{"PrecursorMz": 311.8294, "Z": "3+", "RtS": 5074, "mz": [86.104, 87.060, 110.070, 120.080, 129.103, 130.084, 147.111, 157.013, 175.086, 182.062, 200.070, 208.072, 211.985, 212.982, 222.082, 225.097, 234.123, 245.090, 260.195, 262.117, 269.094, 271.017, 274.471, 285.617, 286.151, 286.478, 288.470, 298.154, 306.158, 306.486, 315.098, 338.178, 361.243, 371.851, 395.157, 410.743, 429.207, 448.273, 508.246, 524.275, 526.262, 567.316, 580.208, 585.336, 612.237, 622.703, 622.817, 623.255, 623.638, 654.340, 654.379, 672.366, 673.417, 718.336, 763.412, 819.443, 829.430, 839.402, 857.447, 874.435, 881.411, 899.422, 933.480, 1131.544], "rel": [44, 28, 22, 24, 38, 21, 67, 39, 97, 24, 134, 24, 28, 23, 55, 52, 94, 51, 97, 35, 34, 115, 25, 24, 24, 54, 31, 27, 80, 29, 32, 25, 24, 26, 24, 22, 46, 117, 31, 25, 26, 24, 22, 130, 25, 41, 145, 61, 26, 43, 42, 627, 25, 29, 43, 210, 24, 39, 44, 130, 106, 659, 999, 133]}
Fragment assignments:
147.111: y1+ +K
260.195: y2+ +I
361.243: y3+ +T
448.273: y4+ +S
585.336: y5+ +H
672.366: y6+ +S
819.443: y7+ +F
262.117: b2+ +NF
129.103: y1-H2O+
130.084: y1-NH3+
567.316: y5-H2O+
245.090: b2-NH3+
234.123: a2+
306.158: precursor-NH3+++
933.480: precursor+
110.070: imm(H)
120.080: imm(F)
Top hit: NFSHSTIK [99%]
Molecular formula: C41H64N12O13 | Calculated mass: 932.4716 Da | Matched intensity: 49% | Cleavages seen: 7 of 7 | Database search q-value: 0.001 | Protein match: 4-(cytidine 5'-diphospho)-2-C-methyl-D-erythritol kinase (F7218_03245, A0A7K1NZP8) | Position in protein: 80-87 | Organism: Helicobacter pylori | Neutral mass: 932.466 Da

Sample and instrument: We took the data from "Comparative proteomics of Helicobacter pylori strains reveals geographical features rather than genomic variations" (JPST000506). Conditions of this sample: organism: Helicobacter pylori. For digestion, trypsin was used.